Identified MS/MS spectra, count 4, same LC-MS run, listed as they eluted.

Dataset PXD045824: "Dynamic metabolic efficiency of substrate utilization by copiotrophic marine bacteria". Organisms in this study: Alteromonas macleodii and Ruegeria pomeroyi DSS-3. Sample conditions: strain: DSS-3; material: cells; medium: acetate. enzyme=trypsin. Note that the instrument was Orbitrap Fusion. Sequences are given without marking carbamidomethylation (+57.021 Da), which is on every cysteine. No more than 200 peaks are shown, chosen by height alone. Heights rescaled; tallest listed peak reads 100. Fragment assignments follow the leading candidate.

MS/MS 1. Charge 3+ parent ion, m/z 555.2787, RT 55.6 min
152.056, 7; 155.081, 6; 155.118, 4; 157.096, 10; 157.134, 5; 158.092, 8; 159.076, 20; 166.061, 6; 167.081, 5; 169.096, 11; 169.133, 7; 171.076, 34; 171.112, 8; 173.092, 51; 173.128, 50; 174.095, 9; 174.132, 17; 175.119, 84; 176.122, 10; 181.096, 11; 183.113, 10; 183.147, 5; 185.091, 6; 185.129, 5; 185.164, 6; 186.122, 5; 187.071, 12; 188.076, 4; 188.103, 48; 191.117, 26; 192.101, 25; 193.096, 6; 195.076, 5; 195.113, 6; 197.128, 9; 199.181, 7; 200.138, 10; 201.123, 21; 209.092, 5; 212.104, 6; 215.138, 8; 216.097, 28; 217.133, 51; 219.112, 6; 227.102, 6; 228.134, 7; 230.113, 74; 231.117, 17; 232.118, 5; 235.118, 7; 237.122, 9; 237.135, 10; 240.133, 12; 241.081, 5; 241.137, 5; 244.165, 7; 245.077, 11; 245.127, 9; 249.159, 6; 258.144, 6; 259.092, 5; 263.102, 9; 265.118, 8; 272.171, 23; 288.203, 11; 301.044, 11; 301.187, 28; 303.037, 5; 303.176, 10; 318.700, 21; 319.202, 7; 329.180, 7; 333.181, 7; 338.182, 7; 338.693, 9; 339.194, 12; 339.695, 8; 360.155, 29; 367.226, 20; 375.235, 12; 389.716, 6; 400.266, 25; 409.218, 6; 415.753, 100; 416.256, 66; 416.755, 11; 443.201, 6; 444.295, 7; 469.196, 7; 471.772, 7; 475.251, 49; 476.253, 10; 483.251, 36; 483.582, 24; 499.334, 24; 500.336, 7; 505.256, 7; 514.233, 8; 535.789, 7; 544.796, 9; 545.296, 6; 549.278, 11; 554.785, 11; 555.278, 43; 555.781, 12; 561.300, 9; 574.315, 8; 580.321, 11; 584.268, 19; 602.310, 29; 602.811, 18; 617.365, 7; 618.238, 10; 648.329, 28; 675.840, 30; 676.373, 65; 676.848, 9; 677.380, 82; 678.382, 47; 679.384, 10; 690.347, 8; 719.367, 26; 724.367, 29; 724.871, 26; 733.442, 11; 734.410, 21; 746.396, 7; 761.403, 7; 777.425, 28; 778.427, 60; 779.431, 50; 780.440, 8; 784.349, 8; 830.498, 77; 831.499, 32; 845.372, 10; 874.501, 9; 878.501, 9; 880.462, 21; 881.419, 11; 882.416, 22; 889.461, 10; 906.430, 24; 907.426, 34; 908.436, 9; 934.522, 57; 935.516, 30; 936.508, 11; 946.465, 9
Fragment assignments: 175.119 y1+ | 272.171 y2+ | 400.266 y3+ | 499.334 y4+ | 318.700 y5++ | 733.442 y6+ | 367.226 y6++ | 830.498 y7+ | 415.753 y7++ | 544.796 y9++ | 602.310 y10++ | 675.840 y11++ | 724.367 y12++ | 483.251 y12+++ | 216.097 b2+ | 158.092 y1-NH3+ | 535.789 y9-H2O++ | 188.103 a2+ | 360.155 PFD internal | 618.238 PFDEE internal | 176.122 y1+ M+1 | 319.202 y5++ M+1 | 416.256 y7++ M+1 | 416.755 y7++ M+2 | 483.582 y12+++ M+1 | 500.336 y4+ M+1 | 545.296 y9++ M+1 | 602.811 y10++ M+1 | 724.871 y12++ M+1 | 831.499 y7+ M+1
Peptide: NTPFDEEPPHVKPR as its M+1 isotope
Match confidence: 99%
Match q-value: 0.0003 | Protein match: DUF502 domain-containing protein (SPO2062, Q5LRR3) | Organism: Ruegeria pomeroyi

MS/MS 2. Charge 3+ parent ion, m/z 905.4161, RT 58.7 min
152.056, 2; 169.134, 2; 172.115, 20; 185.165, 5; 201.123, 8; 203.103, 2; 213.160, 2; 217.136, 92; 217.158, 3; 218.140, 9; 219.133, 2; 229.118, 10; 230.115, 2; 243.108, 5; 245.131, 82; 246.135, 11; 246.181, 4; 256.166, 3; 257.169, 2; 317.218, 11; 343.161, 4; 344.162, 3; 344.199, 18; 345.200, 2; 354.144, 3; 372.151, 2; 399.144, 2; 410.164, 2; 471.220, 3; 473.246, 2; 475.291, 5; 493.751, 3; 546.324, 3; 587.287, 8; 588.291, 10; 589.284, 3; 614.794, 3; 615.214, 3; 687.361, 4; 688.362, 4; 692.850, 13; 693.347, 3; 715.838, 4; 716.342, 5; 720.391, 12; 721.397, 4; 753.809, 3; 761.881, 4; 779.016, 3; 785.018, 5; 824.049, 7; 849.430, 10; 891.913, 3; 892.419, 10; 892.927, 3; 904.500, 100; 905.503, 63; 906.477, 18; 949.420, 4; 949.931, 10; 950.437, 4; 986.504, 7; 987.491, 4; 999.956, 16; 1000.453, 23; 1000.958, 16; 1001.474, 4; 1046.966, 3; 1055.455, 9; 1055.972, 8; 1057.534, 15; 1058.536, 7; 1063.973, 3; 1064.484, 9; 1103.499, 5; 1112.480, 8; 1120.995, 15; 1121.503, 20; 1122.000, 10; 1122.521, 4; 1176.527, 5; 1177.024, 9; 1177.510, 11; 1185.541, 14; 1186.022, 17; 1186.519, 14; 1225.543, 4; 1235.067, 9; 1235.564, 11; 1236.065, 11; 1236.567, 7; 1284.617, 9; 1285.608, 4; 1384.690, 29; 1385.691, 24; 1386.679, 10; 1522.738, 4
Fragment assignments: 246.181 y2+ | 317.218 y3+ | 475.291 y5+ | 546.324 y6+ | 720.391 y8+ | 849.430 y9+ | 986.504 y10+ | 493.751 y10++ | 1057.534 y11+ | 1384.690 y14+ | 692.850 y14++ | 891.913 y17++ | 949.420 y18++ | 999.956 y19++ | 1063.973 y20++ | 1120.995 y21++ | 1185.541 y22++ | 1235.067 y23++ | 245.131 b2+ | 344.199 b3+ | 473.246 b4+ | 587.287 b5+ | 201.123 y4-NH3++ | 1055.455 y20-NH3++ | 1112.480 y21-NH3++ | 1176.527 y22-H2O++ | 1177.024 y22-NH3++ | 1225.543 b23-H2O++ | 217.136 a2+ | 185.165 LV-CO internal | 213.160 LV internal | 229.118 VE internal | 230.115 QT internal | 243.108 NQ internal | 343.161 VEN internal | 354.144 HES internal | 372.151 ENQ internal | 399.144 TCH internal | 471.220 VENQ internal | 218.140 a2+ M+1 | 246.135 b2+ M+1 | 345.200 b3+ M+1 | 588.291 b5+ M+1 | 693.347 y14++ M+1 | 721.397 y8+ M+1 | 892.419 y17++ M+1 | 892.927 y17++ M+2 | 1000.453 y19++ M+1 | 1000.958 y19++ M+2 | 1058.536 y11+ M+1 | 1064.484 y20++ M+1 | 1121.503 y21++ M+1 | 1122.000 y21++ M+2 | 1235.564 y23++ M+1 | 1236.065 y23++ M+2 | 1236.567 y23++ M+3 | 1385.691 y14+ M+1
Peptide: MLVENQTDTCHPMVAHESSAGTAVK as its M+1 isotope
Match confidence: 98%
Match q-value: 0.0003 | Protein match: Aromatic 1,2-dioxygenase, alpha subunit (SPO1451, Q5LTG3) | Organism: Ruegeria pomeroyi

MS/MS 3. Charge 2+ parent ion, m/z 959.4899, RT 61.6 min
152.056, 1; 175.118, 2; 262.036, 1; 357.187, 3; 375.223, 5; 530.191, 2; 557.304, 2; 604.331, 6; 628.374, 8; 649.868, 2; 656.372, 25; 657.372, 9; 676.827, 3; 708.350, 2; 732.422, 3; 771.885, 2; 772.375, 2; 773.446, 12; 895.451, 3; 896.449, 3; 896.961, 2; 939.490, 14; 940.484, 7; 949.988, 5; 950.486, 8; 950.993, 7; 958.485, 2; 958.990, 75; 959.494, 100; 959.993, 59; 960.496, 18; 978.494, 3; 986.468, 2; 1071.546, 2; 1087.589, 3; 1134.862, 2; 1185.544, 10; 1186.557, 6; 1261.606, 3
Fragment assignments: 375.223 y3+ | 604.331 y5+ | 732.422 y6+ | 978.494 y8+ | 1261.606 y11+ | 357.187 b3+ | 557.304 b5+ | 656.372 b6+ | 939.490 b9+ | 1185.544 b11+ | 771.885 b14++ | 772.375 y14-NH3++ | 628.374 a6+ | 949.988 parent-H2O++ | 950.486 parent-NH3++ | 958.990 parent++ | 530.191 PADMD internal | 657.372 b6+ M+1 | 950.993 parent-NH3++ M+1 | 959.494 parent++ M+1 | 959.993 parent++ M+2 | 960.496 parent++ M+3 | 1186.557 b11+ M+1
Peptide: RAEISVPADMDKTQVEK as its M+1 isotope
Match confidence: 90%
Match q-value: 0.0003 | Protein match: Leucine--tRNA ligase (leuS, Q5LMY0) | Organism: Ruegeria pomeroyi

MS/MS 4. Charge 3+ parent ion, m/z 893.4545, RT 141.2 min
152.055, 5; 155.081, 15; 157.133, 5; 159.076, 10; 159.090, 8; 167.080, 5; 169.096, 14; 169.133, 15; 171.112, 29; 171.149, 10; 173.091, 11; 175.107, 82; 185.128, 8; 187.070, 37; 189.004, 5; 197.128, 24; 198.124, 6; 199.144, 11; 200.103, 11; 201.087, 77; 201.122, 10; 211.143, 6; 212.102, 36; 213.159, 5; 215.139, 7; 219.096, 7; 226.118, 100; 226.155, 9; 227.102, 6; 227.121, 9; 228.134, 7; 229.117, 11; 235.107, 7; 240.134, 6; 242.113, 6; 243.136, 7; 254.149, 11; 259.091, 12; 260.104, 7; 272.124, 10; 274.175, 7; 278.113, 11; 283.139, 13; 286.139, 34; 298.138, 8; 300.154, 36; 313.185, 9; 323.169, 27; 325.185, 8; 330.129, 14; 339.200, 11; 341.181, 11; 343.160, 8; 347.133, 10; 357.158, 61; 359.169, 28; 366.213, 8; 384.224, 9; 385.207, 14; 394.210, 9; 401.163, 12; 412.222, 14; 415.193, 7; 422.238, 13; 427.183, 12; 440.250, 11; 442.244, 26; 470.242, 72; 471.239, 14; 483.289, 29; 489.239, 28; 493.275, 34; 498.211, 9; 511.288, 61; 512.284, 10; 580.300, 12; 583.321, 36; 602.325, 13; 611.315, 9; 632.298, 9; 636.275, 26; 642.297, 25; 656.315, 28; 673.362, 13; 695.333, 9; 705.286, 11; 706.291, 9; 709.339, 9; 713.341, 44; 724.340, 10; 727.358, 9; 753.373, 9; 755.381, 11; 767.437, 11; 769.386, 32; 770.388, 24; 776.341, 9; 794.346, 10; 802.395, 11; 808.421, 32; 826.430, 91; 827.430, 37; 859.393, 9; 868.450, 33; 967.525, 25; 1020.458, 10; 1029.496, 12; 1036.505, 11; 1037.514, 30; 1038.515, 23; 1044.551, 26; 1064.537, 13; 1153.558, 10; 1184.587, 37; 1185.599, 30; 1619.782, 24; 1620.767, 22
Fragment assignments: 175.107 y2+ | 274.175 y3+ | 159.076 b2+ | 412.222 b5+ | 511.288 b6+ | 713.341 b8+ | 826.430 b9+ | 1037.514 b11+ | 1184.587 b12+ | 1619.782 b16+ | 385.207 y4-H2O+ | 394.210 b5-H2O+ | 493.275 b6-H2O+ | 580.300 b7-H2O+ | 695.333 b8-H2O+ | 808.421 b9-H2O+ | 384.224 a5+ | 483.289 a6+ | 242.113 SGP internal | 254.149 GPV internal | 286.139 GEV internal | 300.154 IGE internal | 325.185 IPN internal | 341.181 SGPV internal | 359.169 PNF internal | 636.275 PNFYN internal | 827.430 b9+ M+1 | 1038.515 b11+ M+1 | 1185.599 b12+ M+1
Peptide: ASGPVVSDIPNFYNSAPQM(+15.99)LIGEVVG as its M+1 isotope
Match confidence: 85%
Alternative assignments: another sequence or form 15%
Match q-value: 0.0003 | Protein match: EthD domain-containing protein (SPO0315, Q5LXA1) | Organism: Ruegeria pomeroyi